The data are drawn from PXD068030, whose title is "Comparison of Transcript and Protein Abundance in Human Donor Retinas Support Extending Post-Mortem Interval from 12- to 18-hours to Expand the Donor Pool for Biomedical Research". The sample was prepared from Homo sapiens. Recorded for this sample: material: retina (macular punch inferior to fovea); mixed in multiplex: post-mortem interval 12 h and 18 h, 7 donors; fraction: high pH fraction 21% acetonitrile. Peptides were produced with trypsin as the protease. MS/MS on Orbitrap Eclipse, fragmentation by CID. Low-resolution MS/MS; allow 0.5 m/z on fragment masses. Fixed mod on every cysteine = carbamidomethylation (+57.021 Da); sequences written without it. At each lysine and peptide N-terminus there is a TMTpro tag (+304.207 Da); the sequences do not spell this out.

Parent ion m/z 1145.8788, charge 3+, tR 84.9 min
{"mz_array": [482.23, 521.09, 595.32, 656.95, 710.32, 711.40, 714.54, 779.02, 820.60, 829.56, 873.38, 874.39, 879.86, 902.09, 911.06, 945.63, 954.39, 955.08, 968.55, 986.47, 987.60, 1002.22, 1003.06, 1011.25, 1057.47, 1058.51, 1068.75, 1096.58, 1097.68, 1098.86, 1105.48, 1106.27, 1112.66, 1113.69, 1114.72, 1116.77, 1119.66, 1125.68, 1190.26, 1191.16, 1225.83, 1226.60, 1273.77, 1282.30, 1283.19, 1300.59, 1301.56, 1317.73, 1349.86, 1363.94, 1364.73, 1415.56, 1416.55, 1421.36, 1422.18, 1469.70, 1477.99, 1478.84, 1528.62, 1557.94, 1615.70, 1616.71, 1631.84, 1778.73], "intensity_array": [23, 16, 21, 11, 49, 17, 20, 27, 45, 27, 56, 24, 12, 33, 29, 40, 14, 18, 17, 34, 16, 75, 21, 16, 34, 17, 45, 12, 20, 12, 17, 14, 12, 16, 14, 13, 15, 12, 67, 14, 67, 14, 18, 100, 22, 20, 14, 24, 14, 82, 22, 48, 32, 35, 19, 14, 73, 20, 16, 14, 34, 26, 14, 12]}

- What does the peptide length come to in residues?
  The peptide has 26 residues.

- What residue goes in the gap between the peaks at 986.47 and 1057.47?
  The gap comes to 71.00. The residue that fits is alanine (A), residue mass 71.04.

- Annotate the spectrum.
  482.23 is y3 +CFR, 595.32 is y4 +I, 710.32 is y5 +D, 873.38 is y6 +Y, 986.47 is y7 +L, 1057.47 is y8 +A, 1300.59 is y10 +NE, 1415.56 is y11 +D, 1528.62 is y12 +I, 1615.70 is y13 +S, 1778.73 is y14 +Y, 968.55 is b6, 1097.68 is b7 +E, 656.95 is b9 2+ +NT, 714.54 is b10 2+ +D, 779.02 is b11 2+ +E, 829.56 is b12 2+ +T, 911.06 is b13 2+ +Y, 954.39 is b14 2+ +S, 1011.25 is b15 2+ +I, 1068.75 is b16 2+ +D, 1125.68 is b17 2+ +N, 1190.26 is b18 2+ +E, 1225.83 is b19 2+ +A, 1282.30 is b20 2+ +L, 1363.94 is b21 2+ +Y, 1421.36 is b22 2+ +D, 1477.99 is b23 2+ +I, 1557.94 is b24 2+ +C, 902.09 is b13-H2O 2+, 945.63 is b14-H2O 2+, 1002.22 is b15-H2O 2+, 1116.77 is b17-H2O 2+, 711.40 is y5 iso1, 874.39 is y6 iso1, 987.60 is y7 iso1, 1058.51 is y8 iso1, 1098.86 is b7 iso1, 1301.56 is y10 iso1, 1416.55 is y11 iso1, 1616.71 is y13 iso1

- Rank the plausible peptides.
    SVHQLVENTDETYSIDNEALYDICFR (very strong, 99%)